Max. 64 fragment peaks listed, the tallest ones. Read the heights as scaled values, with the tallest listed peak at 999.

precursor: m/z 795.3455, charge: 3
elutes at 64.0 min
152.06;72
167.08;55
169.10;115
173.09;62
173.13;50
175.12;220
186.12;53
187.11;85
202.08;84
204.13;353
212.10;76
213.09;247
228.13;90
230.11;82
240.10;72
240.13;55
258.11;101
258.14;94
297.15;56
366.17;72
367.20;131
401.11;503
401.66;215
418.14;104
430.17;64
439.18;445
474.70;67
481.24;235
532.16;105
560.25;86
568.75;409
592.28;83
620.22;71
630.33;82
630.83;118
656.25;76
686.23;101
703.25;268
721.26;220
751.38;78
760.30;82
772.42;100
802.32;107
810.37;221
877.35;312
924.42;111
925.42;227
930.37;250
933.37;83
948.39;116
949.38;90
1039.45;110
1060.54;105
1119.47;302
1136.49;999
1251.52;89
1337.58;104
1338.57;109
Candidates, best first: {"QEC(cam)MATVGAVSNPDNSNQNYGK": "99%"}
Error: -0.9 ppm
Share of listed intensity explained: 71%
Protein: Large ribosomal subunit protein uL2 (rplB, Q5LW59)
Residues: 186-207
Species: Ruegeria pomeroyi
Order not fixed by the main ion series: Q1-E2, M4-A5, V7-G8, S11-N12, S16-Q18, G21-K22
Peak annotations: 173.09 = internal AT | 186.12 = y2-H2O | 187.11 = y2-NH3 | 202.08 = internal SN | 204.13 = y2 | 212.10 = internal NP | 213.09 = internal PD | 228.13 = internal VGA | 230.11 = a2 | 240.10 = b2-H2O | 240.13 = internal TVG-H2O | 258.11 = b2 | 258.14 = internal TVG | 367.20 = y3 | 401.11 = b3-NH3 | 418.14 = b3 | 481.24 = y4 | 532.16 = b4-NH3 | 560.25 = y10-NH3++ | 568.75 = y10++ | 592.28 = y5-NH3 | 620.22 = b5 | 703.25 = b6-H2O | 721.26 = b6 | 802.32 = b7-H2O | 810.37 = y7 | 877.35 = b8 | 924.42 = y8 | 930.37 = b9-H2O | 948.39 = b9 | 1039.45 = y9 | 1119.47 = y10-NH3 | 1136.49 = y10 | 1337.58 = y12 | 1338.57 = y12 iso1

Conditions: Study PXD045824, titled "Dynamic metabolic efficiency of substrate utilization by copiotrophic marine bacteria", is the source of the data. The study's record names Alteromonas macleodii and Ruegeria pomeroyi DSS-3. Sample conditions: strain: DSS-3; material: cells; medium: acetate. Digested with trypsin. What were the spectra measured on? Orbitrap Fusion.